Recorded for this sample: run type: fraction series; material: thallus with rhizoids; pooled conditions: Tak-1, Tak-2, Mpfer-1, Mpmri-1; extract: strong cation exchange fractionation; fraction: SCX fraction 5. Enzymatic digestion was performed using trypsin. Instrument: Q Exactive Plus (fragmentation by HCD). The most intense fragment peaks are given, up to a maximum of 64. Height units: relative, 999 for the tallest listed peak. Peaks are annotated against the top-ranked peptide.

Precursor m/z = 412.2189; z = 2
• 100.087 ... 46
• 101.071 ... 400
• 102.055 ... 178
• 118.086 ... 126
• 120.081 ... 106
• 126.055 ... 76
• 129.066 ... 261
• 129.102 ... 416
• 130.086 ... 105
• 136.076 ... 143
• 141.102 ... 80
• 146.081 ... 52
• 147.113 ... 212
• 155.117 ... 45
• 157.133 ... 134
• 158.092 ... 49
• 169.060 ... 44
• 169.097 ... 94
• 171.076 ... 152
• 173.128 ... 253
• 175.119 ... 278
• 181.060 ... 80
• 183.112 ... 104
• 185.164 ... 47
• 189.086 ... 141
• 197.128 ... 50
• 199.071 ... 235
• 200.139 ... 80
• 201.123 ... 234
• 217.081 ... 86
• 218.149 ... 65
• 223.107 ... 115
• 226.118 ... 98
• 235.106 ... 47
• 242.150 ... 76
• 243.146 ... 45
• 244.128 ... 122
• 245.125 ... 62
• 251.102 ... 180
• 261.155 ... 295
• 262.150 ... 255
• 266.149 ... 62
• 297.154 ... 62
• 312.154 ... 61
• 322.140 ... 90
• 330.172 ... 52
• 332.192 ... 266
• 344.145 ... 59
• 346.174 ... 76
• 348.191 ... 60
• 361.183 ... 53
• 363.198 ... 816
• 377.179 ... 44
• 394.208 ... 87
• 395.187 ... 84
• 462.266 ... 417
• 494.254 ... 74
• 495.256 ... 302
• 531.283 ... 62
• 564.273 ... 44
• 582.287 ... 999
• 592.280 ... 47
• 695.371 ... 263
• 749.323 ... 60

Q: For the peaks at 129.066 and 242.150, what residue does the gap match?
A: Observed difference: 113.084. Matching residue: leucine or isoleucine (L/I). Residue mass: 113.084.

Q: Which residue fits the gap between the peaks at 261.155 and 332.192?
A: A gap of 71.037 fits alanine (A), residue mass 71.037.

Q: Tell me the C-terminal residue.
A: Lysine (K).

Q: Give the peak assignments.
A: {"y1 +K": 147.11, "y2 +N": 261.16, "y3 +A": 332.19, "y4 +Y": 495.26, "y5 +S": 582.29, "y6 +I": 695.37, "y6++": 348.19, "b2 +GA": 129.07, "b3 +I": 242.15, "y1-H2O": 129.10, "y1-NH3": 130.09, "y2-H2O": 243.15, "y2-NH3": 244.13, "y5-H2O": 564.27, "a2": 101.07, "int(SYA)": 322.14, "Y immonium": 136.08}

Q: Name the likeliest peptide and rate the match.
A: GAISYANK
Probability: 99%
Not ruled out: none found

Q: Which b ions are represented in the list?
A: b2 and b3.

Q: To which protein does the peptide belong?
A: Carboxypeptidase Q (AXG93_436s1130, A0A176VCN6), residues 482 to 489; the same sequence is also encoded elsewhere (other genes: 1).

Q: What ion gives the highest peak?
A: That's y5 at m/z 582.287, in other words the last 5 residues (SYANK), charge 1+.